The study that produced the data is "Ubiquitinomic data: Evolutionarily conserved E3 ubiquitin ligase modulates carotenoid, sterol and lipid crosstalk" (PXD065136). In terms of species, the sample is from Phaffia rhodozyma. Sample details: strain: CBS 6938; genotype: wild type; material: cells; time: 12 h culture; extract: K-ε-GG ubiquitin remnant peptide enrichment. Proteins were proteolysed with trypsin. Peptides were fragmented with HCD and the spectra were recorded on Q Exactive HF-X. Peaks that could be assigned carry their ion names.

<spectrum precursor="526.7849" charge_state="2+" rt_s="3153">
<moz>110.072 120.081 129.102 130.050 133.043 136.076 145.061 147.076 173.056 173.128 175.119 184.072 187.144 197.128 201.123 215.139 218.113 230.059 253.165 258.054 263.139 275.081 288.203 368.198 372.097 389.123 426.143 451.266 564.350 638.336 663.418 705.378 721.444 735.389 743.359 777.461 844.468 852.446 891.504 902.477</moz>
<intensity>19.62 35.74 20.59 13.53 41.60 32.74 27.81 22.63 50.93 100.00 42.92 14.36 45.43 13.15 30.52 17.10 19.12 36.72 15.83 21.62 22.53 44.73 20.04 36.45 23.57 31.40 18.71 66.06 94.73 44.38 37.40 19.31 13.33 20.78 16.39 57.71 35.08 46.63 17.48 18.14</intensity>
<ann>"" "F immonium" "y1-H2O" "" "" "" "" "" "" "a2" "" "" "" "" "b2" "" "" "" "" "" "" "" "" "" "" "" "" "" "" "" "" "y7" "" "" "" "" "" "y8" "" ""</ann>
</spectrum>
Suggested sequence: TVFSGALETK
Posterior probability: 60%
Observed mass: 1051.555 Da
Probable second peptide in the scan: C[Carbamidomethyl]NNVLYIR, 2+, precursor 526.27. Ions: y1 175.119, b2 275.081, y2 288.203, b3 389.123, y3 451.266, y4 564.350, y5 663.418, y6 777.461, y7 891.504